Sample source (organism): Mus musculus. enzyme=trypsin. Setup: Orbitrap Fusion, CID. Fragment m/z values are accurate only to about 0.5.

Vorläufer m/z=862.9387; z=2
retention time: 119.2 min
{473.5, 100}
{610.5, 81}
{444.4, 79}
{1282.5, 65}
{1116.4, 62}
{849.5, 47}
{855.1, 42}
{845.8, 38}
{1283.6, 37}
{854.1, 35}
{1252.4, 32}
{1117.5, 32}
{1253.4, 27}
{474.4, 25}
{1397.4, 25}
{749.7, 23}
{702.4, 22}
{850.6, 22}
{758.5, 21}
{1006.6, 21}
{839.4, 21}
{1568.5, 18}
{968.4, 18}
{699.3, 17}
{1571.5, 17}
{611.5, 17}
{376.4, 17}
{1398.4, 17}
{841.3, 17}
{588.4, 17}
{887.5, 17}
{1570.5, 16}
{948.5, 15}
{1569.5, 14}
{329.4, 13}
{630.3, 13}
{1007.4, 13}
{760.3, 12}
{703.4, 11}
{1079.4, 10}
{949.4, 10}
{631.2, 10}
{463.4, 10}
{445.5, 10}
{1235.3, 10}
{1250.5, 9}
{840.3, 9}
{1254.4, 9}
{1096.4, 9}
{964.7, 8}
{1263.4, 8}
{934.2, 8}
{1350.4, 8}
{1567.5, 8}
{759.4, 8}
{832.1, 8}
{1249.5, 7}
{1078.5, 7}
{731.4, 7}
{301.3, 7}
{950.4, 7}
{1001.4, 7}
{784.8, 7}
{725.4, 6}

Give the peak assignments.
376.4 is y1 +K(+229.16) | 473.5 is y2 +P | 588.4 is y3 +D | 702.4 is y4 +N | 849.5 is y5 +F | 948.5 is y6 +V | 1249.5 is y9 +GDE | 329.4 is b3 +LNT | 1252.4 is b11 | 630.3 is b6-H2O | 760.3 is b7-NH3 | 1006.6 is b9-NH3 | 301.3 is a3 | 854.1 is precursor-H2O++ | 474.4 is y2 isotope | 703.4 is y4 isotope | 850.6 is y5 isotope | 949.4 is y6 isotope | 1007.4 is b9-NH3 isotope | 1253.4 is b11 isotope

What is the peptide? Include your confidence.
LNTFGDEVFNDPK(+229.16) [0.99]

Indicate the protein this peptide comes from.
Laminin subunit gamma-1 (Lamc1, F8VQJ3), residues 254 to 266.